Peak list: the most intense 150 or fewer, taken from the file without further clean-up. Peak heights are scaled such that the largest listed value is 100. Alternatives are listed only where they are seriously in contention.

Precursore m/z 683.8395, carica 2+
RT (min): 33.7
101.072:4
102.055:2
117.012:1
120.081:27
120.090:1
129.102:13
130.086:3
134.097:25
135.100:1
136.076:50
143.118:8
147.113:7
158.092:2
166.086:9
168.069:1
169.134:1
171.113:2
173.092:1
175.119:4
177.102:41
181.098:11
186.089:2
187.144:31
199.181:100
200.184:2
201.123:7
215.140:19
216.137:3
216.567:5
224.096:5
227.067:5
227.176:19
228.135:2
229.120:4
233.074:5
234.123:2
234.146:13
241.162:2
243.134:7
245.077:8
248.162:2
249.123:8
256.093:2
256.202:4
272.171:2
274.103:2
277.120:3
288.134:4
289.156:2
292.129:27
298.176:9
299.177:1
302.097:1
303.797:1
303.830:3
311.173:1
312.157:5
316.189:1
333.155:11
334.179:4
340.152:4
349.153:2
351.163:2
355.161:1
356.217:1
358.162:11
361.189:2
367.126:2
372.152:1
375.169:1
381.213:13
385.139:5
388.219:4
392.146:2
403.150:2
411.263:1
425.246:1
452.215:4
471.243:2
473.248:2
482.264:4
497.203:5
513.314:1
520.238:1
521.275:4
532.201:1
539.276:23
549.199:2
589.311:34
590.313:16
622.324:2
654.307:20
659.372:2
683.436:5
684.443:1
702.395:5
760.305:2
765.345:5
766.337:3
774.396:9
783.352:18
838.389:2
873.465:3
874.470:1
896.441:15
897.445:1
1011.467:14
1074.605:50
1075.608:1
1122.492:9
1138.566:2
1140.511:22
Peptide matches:
#1 LIEDIEDGTFSK, probability 99%
Modifications: none | Molecular formula: C60H95N13O23 | Calculated mass: 1365.6664 Da | Precursor mass error: -1.4 ppm | Matched intensity: 40% | Cleavages seen: 10 of 11 | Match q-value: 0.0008 | Protein match: Mimecan (Ogn, Q62000) | Location: 154-165 | Species: Mus musculus | Measured neutral mass: 1365.664 Da | Cleavage: one end was not made by the enzyme
Ion assignments: 102.055 -> imm. E, 120.081 -> imm. F, 129.102 -> y1-H2O, 130.086 -> y1-NH3, 147.113 -> y1, 199.181 -> a2, 200.184 -> a2 isotope, 216.137 -> y2-H2O, 227.176 -> b2, 234.146 -> y2, 256.093 -> internal DGT-H2O, 274.103 -> internal DGT, 302.097 -> internal EDG, 340.152 -> internal IED-H2O, 356.217 -> b3, 358.162 -> internal IED, 381.213 -> y3, 471.243 -> b4, 482.264 -> y4, 521.275 -> y5-H2O, 539.276 -> y5, 654.307 -> y6, 765.345 -> y7-H2O, 766.337 -> y7-NH3, 783.352 -> y7, 896.441 -> y8, 897.445 -> y8 isotope, 1011.467 -> y9, 1122.492 -> y10-H2O, 1140.511 -> y10

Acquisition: Sampled organism(s): Mus musculus. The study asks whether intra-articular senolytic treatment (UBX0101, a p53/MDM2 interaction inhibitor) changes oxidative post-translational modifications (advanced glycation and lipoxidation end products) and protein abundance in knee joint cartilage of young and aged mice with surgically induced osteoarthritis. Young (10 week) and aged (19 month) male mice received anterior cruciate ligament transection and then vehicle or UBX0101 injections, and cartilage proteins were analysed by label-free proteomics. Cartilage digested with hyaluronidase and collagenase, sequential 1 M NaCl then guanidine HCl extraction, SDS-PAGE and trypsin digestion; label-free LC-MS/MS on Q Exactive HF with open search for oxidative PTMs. Sample details: strain: C57BL/6; material: knee joint cartilage; health: osteoarthritis (anterior cruciate ligament transection). enzyme=trypsin. Spectra were acquired on Q Exactive HF.